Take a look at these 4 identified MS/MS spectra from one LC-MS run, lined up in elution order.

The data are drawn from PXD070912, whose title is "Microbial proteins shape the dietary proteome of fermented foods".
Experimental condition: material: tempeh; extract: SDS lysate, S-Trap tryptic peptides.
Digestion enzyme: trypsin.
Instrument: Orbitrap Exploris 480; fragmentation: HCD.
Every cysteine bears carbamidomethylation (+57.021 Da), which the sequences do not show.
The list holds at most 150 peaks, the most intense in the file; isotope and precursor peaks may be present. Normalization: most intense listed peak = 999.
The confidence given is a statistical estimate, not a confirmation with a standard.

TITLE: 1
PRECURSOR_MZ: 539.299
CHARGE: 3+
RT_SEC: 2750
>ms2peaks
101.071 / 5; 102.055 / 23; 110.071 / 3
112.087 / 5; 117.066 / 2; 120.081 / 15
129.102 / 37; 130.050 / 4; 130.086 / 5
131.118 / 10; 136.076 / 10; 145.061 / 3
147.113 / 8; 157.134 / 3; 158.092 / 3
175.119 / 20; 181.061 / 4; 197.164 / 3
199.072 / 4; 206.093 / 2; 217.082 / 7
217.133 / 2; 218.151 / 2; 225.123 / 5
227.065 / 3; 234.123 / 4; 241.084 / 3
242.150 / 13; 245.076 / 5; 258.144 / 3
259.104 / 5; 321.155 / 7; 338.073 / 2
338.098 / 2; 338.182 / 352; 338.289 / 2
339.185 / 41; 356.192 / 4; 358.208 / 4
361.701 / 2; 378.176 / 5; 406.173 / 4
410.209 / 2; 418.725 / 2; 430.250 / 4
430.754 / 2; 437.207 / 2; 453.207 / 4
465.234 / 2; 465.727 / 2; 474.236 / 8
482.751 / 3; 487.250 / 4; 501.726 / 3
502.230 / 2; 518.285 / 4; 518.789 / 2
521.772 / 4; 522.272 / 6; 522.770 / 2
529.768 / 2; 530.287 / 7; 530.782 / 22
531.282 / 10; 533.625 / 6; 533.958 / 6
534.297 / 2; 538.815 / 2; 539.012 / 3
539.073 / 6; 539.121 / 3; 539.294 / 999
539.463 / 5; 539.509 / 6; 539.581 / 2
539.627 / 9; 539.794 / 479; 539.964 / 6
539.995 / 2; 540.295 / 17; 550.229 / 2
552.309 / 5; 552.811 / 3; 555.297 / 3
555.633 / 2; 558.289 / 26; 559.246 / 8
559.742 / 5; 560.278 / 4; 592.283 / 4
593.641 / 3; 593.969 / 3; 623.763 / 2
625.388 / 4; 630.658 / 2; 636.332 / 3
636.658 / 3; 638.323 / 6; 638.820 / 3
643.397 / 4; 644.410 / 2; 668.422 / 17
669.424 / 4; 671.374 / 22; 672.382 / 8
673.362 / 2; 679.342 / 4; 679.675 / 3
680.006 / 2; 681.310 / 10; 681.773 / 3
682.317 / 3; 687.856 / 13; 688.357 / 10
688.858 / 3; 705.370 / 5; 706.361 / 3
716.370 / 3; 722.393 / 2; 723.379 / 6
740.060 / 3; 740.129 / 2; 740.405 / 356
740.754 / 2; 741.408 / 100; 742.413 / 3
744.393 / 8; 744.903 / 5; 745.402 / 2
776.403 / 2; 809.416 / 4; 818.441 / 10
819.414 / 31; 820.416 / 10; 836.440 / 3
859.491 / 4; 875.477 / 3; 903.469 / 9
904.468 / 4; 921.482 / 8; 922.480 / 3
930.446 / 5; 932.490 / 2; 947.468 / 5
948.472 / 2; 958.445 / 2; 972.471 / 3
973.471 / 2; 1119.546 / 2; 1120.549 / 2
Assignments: y1 +K at 147.11, y2 +A at 218.15, y7 at 809.42, y8 +Y at 972.47, y9 +F at 1119.55, y9++ at 560.28, y11++ +GV at 638.32, y12++ +V at 687.86, y13++ +I at 744.39, b6 at 644.41, y1-H2O at 129.10, y1-NH3 at 130.09, y12-NH3++ at 679.34, precursor-NH3+++ at 533.63, Imm-E at 102.06, Imm-F at 120.08, Imm-Y at 136.08, precursor-NH3+++ isotope at 533.96, precursor-NH3+++ 2nd isotope at 534.30, y11++ isotope at 638.82, y12++ isotope at 688.36, y12++ 2nd isotope at 688.86, y8 isotope at 973.47, y9 isotope at 1120.55
Peptide: KIVGVFYKGNEYAK
Certainty: 0.90

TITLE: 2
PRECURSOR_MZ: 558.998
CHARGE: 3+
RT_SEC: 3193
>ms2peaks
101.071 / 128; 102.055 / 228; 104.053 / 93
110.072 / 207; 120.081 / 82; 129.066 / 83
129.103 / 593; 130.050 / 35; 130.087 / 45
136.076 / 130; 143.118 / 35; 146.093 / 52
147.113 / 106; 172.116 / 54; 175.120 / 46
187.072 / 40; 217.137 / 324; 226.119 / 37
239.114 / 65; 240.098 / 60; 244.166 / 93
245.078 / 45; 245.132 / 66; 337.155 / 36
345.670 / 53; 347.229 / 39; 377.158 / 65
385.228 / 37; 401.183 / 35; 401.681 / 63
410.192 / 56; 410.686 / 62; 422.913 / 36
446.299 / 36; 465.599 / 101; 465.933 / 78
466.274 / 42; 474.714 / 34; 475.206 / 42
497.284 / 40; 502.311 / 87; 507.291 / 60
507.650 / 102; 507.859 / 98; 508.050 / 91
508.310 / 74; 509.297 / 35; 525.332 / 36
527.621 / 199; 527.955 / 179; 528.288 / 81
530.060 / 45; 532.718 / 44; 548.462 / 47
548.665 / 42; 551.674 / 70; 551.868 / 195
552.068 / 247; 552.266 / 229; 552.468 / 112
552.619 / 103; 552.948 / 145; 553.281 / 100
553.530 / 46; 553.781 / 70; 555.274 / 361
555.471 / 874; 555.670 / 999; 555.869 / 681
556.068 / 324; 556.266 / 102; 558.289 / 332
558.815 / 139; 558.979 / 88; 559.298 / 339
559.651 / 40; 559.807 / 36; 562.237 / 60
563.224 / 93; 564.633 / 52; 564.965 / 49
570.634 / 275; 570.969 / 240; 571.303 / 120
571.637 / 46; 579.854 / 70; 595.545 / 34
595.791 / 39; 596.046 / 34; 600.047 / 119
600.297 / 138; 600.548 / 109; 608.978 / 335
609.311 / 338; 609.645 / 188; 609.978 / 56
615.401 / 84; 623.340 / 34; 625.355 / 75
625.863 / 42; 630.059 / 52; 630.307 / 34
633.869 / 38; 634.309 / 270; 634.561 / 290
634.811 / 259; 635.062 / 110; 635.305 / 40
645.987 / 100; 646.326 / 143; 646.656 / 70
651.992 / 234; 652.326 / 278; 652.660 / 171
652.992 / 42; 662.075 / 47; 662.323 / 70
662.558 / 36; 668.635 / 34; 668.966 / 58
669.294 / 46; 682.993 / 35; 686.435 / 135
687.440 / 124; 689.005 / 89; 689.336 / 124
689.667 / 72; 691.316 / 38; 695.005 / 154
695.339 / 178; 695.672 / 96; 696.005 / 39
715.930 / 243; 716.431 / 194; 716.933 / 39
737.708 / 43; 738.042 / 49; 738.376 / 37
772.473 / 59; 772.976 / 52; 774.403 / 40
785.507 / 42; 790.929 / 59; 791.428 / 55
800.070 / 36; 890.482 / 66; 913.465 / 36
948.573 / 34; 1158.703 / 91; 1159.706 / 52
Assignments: y1 +K at 147.11, y4 +AQR at 502.31, y5 +L at 615.40, y6 +A at 686.44, y7 +V at 785.51, y8 +Y at 948.57, y10 +PL at 1158.70, y10++ at 579.85, b8 at 890.48, y1-H2O at 129.10, y1-NH3 at 130.09, y8-NH3++ at 466.27, Imm-Q at 101.07, Imm-M at 104.05, Imm-Y at 136.08, y10 isotope at 1159.71
Peptide: M(ox)IAGKPLYVALAQRK
Certainty: 0.85

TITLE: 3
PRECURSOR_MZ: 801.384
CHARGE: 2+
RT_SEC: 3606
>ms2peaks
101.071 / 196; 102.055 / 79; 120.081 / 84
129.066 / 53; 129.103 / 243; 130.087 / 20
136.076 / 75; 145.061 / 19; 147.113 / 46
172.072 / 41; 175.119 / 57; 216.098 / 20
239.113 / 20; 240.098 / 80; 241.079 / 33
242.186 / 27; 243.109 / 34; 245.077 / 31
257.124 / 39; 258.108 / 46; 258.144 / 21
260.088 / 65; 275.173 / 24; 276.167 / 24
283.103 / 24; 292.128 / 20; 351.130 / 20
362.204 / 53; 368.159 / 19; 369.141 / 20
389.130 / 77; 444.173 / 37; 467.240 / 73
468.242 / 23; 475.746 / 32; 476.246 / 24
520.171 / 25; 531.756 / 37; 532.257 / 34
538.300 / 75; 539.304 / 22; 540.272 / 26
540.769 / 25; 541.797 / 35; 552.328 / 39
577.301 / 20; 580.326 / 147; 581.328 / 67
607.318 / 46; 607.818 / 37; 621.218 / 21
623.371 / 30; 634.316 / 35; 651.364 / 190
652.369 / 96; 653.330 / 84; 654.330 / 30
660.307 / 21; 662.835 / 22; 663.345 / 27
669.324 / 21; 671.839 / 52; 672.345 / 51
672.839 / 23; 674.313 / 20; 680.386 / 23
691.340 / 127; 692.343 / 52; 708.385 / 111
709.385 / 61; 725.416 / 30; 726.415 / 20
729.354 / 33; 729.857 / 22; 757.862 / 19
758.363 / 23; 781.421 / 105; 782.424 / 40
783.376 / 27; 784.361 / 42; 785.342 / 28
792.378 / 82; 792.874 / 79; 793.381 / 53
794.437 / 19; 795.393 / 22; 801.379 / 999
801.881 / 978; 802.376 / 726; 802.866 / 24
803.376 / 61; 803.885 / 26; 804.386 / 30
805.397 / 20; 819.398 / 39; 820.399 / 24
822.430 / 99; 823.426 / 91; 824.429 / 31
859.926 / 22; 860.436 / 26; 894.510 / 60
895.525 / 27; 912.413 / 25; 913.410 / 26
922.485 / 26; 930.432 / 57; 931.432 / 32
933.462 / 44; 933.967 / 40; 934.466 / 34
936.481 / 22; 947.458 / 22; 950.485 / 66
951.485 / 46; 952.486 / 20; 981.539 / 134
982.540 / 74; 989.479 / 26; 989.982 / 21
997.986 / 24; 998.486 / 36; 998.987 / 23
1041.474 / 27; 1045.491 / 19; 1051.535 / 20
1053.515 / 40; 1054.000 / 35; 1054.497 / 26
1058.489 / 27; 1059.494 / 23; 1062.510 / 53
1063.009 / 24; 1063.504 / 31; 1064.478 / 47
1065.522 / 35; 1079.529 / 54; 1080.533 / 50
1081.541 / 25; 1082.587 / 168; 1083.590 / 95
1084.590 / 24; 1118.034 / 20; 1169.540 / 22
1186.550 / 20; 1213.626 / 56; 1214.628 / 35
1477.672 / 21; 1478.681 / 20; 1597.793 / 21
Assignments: y1 +R at 175.12, y2 +T at 276.17, y4 +YV at 538.30, y5 +D at 653.33, y6 +K at 781.42, y7 +L at 894.51, y8 +S at 981.54, y9 +T at 1082.59, y9++ at 541.80, y10 +M at 1213.63, y10++ at 607.32, y11++ +E at 671.84, y12++ +D at 729.35, y13++ +G at 757.86, b2 +SG at 145.06, b3 +D at 260.09, b4 +E at 389.13, b5 +M at 520.17, b6 +T at 621.22, y11-H2O++ at 662.84, precursor-H2O++ at 792.38, precursor++ at 801.38, Imm-E at 102.06, Imm-Y at 136.08, y4 isotope at 539.30, y10++ isotope at 607.82, y5 isotope at 654.33, y11++ isotope at 672.35, y12++ isotope at 729.86, y13++ isotope at 758.36, y6 isotope at 782.42, precursor-H2O++ isotope at 792.87, precursor-H2O++ 2nd isotope at 793.38, precursor++ isotope at 801.88, precursor++ 2nd isotope at 802.38, y8 isotope at 982.54, y9 isotope at 1083.59, y9 2nd isotope at 1084.59, y10 isotope at 1214.63
Peptide: SGDEMTSLKDYVTR
Certainty: 0.99

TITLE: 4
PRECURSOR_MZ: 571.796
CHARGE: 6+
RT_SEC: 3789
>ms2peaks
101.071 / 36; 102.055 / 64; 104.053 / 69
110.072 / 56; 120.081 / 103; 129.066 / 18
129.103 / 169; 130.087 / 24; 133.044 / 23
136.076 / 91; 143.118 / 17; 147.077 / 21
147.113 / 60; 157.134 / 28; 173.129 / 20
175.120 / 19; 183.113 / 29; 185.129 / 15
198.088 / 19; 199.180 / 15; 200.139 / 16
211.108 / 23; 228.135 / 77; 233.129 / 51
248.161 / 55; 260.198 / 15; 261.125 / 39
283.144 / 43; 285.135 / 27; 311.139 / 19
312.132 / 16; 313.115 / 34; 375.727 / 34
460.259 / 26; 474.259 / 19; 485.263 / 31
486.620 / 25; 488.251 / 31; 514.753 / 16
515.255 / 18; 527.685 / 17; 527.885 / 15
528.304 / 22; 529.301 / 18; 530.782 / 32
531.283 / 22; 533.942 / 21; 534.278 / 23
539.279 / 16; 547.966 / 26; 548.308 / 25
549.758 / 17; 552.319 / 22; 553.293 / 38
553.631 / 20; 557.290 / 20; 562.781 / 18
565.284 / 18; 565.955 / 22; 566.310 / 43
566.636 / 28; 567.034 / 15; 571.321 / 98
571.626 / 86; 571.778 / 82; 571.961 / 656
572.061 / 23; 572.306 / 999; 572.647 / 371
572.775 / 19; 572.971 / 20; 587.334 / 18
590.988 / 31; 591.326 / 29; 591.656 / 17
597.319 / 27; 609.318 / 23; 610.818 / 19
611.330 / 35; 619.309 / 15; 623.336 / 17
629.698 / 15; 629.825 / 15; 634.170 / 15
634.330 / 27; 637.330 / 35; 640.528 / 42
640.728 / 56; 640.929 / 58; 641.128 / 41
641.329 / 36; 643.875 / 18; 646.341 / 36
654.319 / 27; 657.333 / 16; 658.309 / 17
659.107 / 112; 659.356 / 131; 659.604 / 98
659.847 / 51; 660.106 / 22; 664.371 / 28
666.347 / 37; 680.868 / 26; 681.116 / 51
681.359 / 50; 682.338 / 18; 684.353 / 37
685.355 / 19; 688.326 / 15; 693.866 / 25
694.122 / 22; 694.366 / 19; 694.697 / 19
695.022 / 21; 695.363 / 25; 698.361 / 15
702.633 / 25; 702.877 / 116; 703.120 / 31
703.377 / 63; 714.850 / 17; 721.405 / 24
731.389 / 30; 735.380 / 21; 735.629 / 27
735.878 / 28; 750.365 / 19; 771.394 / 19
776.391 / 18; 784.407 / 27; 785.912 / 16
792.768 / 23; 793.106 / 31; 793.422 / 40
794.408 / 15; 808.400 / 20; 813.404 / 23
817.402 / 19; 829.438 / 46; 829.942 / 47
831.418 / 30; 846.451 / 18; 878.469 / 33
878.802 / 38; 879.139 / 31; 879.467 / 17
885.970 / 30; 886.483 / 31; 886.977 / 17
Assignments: y1 +K at 147.11, y2 +T at 248.16, y4 +PE at 474.26, y6 +KE at 731.39, y9++ +PVK at 528.30, y12++ +KEE at 721.41, y13++ +E at 785.91, y14++ +S at 829.44, y14+++ at 553.29, y15++ +L at 885.97, y15+++ at 590.99, y20+++ at 792.77, y22+++ +PC at 878.47, y27^6 at 533.94, b2 +IN at 228.14, b4 +PY at 488.25, y1-H2O at 129.10, y1-NH3 at 130.09, b2-NH3 at 211.11, a2 at 200.14, a4 at 460.26, int PCHIEL at 750.37, Imm-E at 102.06, Imm-M at 104.05, Imm-H at 110.07, Imm-C(cam) at 133.04, Imm-Y at 136.08, y14+++ isotope at 553.63, y15+++ isotope at 591.33, y15+++ 2nd isotope at 591.66, y20+++ isotope at 793.11, y14++ isotope at 829.94, y22+++ isotope at 878.80, y22+++ 2nd isotope at 879.14, y22+++ 3rd isotope at 879.47
Peptide: INPYMSSPCHIELILSEKEEPVKKEPETK
Certainty: 0.90